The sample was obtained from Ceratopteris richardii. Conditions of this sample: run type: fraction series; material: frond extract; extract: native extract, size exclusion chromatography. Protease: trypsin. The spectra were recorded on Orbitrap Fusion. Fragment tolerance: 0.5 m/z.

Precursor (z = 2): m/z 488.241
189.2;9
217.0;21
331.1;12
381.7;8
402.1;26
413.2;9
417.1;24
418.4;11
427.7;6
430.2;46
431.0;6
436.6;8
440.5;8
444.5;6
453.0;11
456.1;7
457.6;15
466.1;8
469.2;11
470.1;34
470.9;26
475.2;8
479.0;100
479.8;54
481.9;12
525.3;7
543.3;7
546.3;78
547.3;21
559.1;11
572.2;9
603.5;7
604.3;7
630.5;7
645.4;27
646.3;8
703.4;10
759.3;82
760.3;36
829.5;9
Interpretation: SENVEAAQK
Match probability: 99%
Close rivals: none in contention
Monoisotopic mass: 974.4669 Da | Share of listed intensity explained: 62% | Bonds covered: 6 of 8 | Stretches of unproven order: S1-E2, A7-Q8
Ion assignments:
189.2;9 "a2"
217.0;21 "b2"
331.1;12 "b3"
381.7;8 "unassigned"
402.1;26 "unassigned"
413.2;9 "b4-NH3"
417.1;24 "y4"
418.4;11 "unassigned"
427.7;6 "unassigned"
430.2;46 "b4"
431.0;6 "unassigned"
436.6;8 "unassigned"
440.5;8 "unassigned"
444.5;6 "unassigned"
453.0;11 "unassigned"
456.1;7 "unassigned"
457.6;15 "unassigned"
466.1;8 "unassigned"
469.2;11 "unassigned"
470.1;34 "unassigned"
470.9;26 "unassigned"
475.2;8 "unassigned"
479.0;100 "p-H2O++"
479.8;54 "unassigned"
481.9;12 "unassigned"
525.3;7 "unassigned"
543.3;7 "unassigned"
546.3;78 "y5"
547.3;21 "y5 iso1"
559.1;11 "b5"
572.2;9 "unassigned"
603.5;7 "unassigned"
604.3;7 "unassigned"
630.5;7 "b6"
645.4;27 "y6"
646.3;8 "y6 iso1"
703.4;10 "unassigned"
759.3;82 "y7"
760.3;36 "y7 iso1"
829.5;9 "b8"